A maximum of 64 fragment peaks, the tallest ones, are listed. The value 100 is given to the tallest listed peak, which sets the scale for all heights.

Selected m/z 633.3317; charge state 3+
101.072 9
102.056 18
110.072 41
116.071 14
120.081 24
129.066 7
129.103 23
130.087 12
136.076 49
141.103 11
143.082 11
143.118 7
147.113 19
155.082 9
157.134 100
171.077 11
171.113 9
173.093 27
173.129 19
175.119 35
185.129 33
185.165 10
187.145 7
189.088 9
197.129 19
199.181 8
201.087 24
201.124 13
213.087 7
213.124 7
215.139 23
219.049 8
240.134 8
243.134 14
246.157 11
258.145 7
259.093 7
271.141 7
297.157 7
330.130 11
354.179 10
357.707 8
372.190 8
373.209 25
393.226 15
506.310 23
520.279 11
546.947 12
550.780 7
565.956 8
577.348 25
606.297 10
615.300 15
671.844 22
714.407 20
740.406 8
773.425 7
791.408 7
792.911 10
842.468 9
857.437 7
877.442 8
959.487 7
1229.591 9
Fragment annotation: 175.119 [y1], 246.157 [y2], 393.226 [y3], 506.310 [y4], 577.348 [y5], 714.407 [y6], 357.707 [y6²⁺], 842.468 [y7], 550.780 [y9²⁺], 1229.591 [y10], 615.300 [y10²⁺], 671.844 [y11²⁺], 792.911 [y12²⁺], 857.437 [y13²⁺], 185.129 [b2], 606.297 [y10-H2O²⁺], 157.134 [a2], 215.139 [internal IE-CO], 243.134 [internal IE], 259.093 [internal EE], 354.179 [internal EK[+114.0429]-H2O], 372.190 [internal EK[+114.0429]], 101.072 [Q immonium], 102.056 [E immonium], 110.072 [H immonium], 120.081 [F immonium]
First choice: AIEK[+114.0429]LEEEQHALFAR (99%)
Mods: a diglycine remnant of ubiquitin on K4
Bonds covered: 12 of 14
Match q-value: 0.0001
Source protein: Isoform 4 of Inhibitor of nuclear factor kappa-B kinase-interacting protein (IKBIP, Q70UQ0-4)
Residues: 237-251
Measured neutral mass: 1896.973 Da
Order not fixed by the main ion series: A1-I2

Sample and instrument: The biological source of the sample is Homo sapiens. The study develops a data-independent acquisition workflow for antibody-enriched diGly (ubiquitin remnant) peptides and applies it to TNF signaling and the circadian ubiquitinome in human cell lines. Sample details: strain: U2OS; material: cells; treatment: MG132 (proteasome inhibitor); dose: 10 µM; time: 4 h; medium: DMEM with 10% fetal bovine serum; extract: diGly (K-ε-GG) antibody enrichment; fraction: pool P2. The sample was digested using trypsin. The spectra come from Q Exactive, and fragmentation was by HCD.